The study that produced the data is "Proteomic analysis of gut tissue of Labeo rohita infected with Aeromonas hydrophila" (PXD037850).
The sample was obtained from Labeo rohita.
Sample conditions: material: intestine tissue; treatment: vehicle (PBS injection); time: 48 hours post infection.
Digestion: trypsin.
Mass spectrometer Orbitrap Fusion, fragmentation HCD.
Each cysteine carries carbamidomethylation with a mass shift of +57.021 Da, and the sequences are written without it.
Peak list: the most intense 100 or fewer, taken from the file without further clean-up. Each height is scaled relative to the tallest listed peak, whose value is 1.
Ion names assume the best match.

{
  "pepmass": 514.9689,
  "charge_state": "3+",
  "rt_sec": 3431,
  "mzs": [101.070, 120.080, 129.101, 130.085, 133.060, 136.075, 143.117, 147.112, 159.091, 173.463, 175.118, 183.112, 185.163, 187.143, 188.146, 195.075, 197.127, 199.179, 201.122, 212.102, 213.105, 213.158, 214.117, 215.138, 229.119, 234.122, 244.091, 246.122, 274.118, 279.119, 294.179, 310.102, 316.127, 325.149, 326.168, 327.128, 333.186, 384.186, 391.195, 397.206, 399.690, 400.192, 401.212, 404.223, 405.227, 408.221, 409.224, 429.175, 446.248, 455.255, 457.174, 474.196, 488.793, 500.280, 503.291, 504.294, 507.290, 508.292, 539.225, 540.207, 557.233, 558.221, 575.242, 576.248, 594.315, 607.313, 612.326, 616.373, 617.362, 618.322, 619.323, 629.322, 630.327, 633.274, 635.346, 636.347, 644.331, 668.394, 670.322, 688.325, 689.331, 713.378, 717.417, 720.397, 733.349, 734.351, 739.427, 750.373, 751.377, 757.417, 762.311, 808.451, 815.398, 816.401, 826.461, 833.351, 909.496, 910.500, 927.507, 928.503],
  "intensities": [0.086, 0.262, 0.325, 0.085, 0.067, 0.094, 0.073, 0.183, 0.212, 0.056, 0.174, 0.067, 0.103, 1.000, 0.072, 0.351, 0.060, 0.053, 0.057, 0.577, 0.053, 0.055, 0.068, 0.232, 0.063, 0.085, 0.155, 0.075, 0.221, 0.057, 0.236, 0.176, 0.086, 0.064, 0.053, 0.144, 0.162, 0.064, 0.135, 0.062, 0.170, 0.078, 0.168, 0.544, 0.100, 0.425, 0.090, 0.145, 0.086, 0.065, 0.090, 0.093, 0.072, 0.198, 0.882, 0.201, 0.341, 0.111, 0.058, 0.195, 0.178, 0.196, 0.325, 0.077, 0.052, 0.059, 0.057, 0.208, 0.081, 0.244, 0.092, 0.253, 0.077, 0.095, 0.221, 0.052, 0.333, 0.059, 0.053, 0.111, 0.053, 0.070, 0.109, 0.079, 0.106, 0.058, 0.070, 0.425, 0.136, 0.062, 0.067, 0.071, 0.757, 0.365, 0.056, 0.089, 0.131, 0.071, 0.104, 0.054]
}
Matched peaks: 175.118 y1, 333.186 y3, 404.223 y4, 503.291 y5, 616.373 y6, 717.417 y7, 215.138 b2, 668.394 b6, 739.427 b7, 826.461 b8, 927.507 b9, 197.127 b2-H2O, 808.451 b8-H2O, 909.496 b9-H2O, 455.255 b9-H2O^2, 187.143 a2, 326.168 internal PLD, 397.206 internal PLDA, 188.146 a2 isotope, 405.227 y4 isotope, 504.294 y5 isotope, 910.500 b9-H2O isotope, 928.503 b9 isotope
First choice: TIKPLDASTIVASAR - almost certain, 99%
Elemental formula: C67H119N19O22
Precursor error: +4.6 ppm
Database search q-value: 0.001
Measured neutral mass: 1541.885 Da
Cleavage: one end was not made by the enzyme
Residues whose order the peaks leave open: T1-I2, K3-D6, S13-A14